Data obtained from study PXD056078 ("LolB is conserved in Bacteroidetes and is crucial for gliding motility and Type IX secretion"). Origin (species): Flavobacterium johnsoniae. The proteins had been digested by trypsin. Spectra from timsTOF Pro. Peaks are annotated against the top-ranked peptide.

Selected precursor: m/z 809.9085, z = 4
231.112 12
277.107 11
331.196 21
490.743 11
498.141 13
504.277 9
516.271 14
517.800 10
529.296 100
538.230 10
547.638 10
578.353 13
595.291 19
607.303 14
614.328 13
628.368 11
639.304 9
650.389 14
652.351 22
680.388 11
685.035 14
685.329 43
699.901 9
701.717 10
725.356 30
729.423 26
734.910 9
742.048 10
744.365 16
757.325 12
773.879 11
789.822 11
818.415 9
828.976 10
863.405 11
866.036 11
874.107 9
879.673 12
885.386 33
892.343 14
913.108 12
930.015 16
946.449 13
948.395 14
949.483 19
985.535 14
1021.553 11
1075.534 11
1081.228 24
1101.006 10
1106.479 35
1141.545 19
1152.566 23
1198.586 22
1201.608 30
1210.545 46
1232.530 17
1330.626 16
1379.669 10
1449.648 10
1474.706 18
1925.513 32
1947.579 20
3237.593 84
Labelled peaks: 529.296 [y5], 1106.479 [y10], 729.423 [y7], 331.196 [y3], 1232.530 [y12-H2O], 930.015 [b17 2+], 985.535 [b18-NH3 2+], 946.449 [y9], 628.368 [y6], 1449.648 [y14]
ID: EFVFVNNGTKPLIITNAQGSC[Carbamidomethyl]GC[Carbamidomethyl]TVPTSPK (high, 90%)
Molecular formula: C141H226N38O45S2
Precursor mass error: +1.3 ppm
Share of listed intensity explained: 22%
Cleavages seen: 8 of 29
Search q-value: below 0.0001
Protein: DUF1573 domain-containing protein (SAMN05444388_101189, A0A1M5FZN7)
Residues: 54-83
Stretches of unproven order: E1-N16, Q18-S20, G22-C23, P26-T27, S28-K30